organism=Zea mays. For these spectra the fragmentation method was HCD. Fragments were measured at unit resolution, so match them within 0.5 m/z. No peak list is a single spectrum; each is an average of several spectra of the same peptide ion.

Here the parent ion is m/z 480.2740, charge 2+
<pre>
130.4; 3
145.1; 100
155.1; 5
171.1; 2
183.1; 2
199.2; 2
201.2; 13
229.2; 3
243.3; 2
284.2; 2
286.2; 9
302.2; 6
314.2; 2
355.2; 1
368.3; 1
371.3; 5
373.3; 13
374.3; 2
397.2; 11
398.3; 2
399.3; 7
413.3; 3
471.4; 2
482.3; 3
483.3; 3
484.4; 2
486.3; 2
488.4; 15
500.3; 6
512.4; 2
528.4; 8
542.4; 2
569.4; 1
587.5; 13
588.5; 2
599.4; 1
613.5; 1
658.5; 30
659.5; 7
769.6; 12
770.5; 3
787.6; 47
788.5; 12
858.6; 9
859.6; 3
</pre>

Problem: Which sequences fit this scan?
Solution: TAEAVDILK, probability 0.99

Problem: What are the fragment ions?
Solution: 145.1 a2 | 155.1 b2-H2O | 284.2 b3-H2O | 302.2 b3 | 373.3 y3 | 374.3 y3 iso1 | 488.4 y4 | 587.5 y5 | 588.5 y5 iso1 | 658.5 y6 | 659.5 y6 iso1 | 769.6 y7-H2O | 787.6 y7 | 788.5 y7 iso1 | 858.6 y8 | 859.6 y8 iso1

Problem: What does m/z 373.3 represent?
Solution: m/z 373.3 corresponds to y3, i.e. the last 3 residues (ILK), charge 1+.